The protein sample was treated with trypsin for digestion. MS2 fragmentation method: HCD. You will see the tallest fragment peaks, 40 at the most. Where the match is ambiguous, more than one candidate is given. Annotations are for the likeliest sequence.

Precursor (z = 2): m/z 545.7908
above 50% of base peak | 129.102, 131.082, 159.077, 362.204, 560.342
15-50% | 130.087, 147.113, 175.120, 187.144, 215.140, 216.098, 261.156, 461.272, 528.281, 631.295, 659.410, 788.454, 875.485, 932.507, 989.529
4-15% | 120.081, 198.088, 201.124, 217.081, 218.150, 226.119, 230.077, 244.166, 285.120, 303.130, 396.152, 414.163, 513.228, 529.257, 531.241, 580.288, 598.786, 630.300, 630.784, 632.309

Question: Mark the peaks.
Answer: 147.113 (y1) | 261.156 (y2) | 362.204 (y3) | 461.272 (y4) | 560.342 (y5) | 659.410 (y6) | 788.454 (y7) | 875.485 (y8) | 932.507 (y9) | 989.529 (y10) | 159.077 (b2) | 216.098 (b3) | 303.130 (b4) | 531.241 (b6) | 129.102 (y1-H2O) | 130.087 (y1-NH3) | 198.088 (b3-H2O) | 285.120 (b4-H2O) | 414.163 (b5-H2O) | 513.228 (b6-H2O) | 131.082 (a2) | 201.124 (internal VT) | 217.081 (internal SE)

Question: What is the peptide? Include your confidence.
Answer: {"TGGSEVVVTNK": "99%"}